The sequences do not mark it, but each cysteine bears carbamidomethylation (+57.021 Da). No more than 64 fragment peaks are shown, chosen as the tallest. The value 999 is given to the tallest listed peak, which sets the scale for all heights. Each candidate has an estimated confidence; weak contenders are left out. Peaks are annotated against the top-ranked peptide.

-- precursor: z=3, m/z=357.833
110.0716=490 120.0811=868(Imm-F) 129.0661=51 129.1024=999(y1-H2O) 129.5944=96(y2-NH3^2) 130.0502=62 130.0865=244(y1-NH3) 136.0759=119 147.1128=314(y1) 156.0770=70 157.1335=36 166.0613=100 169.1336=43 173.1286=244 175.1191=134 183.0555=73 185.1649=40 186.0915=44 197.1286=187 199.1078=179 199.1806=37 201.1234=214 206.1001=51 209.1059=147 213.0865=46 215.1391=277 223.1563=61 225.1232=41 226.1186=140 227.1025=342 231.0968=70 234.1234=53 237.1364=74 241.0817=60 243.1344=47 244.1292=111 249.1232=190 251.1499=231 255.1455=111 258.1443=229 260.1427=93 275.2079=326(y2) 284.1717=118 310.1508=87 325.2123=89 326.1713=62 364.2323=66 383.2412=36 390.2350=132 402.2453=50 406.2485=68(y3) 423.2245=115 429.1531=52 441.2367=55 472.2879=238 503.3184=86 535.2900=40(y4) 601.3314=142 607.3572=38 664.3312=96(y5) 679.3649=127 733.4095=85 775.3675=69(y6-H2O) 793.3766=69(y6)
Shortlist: {"MFEEEMKK": "secure"}
Modifications: none | Intensity explained: 34% | Cleavages seen: 6 of 7 | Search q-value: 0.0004 | Observed mass: 1070.477 Da

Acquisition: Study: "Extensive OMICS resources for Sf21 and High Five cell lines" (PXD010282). Species listed for the study: Spodoptera frugiperda and Trichoplusia ni. Proteins were cut into peptides with trypsin. These are deconvoluted peaks, so an ion of higher charge, the precursor included, can appear at its 1+ m/z.